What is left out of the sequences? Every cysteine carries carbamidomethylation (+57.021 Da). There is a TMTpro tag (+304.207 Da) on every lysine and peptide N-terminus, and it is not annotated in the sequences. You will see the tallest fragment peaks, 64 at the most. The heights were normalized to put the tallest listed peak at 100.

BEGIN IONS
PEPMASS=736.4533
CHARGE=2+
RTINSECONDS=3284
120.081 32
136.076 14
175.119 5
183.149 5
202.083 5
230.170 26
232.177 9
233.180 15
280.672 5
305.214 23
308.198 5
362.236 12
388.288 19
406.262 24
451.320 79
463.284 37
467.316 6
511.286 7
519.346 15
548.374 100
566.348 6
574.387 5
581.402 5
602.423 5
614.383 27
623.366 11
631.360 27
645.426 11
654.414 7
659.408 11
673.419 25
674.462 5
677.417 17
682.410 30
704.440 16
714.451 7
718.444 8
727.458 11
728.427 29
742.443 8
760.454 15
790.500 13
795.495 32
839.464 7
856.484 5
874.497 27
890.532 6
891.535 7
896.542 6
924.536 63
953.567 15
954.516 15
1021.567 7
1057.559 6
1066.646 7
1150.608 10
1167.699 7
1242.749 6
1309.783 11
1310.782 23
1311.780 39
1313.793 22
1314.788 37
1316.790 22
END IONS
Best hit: TLYLEPK
Match probability: 99%
Modified residues: only the fixed ones | Calculated mass: 1470.8943 Da | Error: -1.5 ppm | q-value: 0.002 | Protein match: Protein piccolo (Pclo, Q9QYX7) | Location: 3895-3901 | Measured neutral mass: 1470.892 Da
Interpreted peaks:
548.37  y2
451.32  y1
924.54  b5
795.50  b4
682.41  b3
406.26  b1
305.21  cleaved tag
677.42  y3
519.35  b2
953.57  y5
136.08  immonium Y
790.50  y4
659.41  y3-H2O
1066.65  y6
654.41  a3
896.54  a5

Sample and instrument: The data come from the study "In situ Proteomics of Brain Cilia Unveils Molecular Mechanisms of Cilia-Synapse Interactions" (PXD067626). Source organism: Mus musculus. Digestion enzyme: trypsin. Method used for fragmentation: HCD.